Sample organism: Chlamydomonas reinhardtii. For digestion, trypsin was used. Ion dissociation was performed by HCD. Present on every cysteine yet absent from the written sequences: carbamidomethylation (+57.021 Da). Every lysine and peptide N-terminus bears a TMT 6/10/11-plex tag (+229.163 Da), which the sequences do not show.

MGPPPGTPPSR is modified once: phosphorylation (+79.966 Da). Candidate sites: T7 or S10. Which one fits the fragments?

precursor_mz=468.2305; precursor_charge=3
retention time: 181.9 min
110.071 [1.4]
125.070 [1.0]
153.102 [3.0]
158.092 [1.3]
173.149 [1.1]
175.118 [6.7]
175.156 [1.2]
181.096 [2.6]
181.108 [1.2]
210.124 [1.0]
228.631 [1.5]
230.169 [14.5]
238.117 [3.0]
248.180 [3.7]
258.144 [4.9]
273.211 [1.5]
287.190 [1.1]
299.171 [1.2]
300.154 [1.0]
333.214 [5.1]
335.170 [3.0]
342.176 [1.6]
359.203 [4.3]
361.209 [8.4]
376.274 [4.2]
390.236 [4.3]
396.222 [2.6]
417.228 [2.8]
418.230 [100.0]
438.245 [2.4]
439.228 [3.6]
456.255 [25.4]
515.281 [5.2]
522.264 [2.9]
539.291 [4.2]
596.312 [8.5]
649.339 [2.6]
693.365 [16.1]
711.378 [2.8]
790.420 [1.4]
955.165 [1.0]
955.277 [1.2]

Result: site T7, MGPPPGT(ph)PPSR. On the basis of y4^2+ at 228.631, y3 at 359.203 and y4 at 456.255, the site that fits is T7, not S10.

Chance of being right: 0.99
Annotation: 158.092 y1-NH3, 175.118 y1, 228.631 y4^2+, 230.169 whole tag, 333.214 a1, 342.176 y3-NH3, 359.203 y3, 361.209 b1, 390.236 a2, 418.230 b2, 438.245 y4-H2O, 439.228 y4-NH3, 456.255 y4, 515.281 b3, 539.291 y5-H3PO4, 596.312 y6-H3PO4, 693.365 y7-H3PO4, 790.420 y8-H3PO4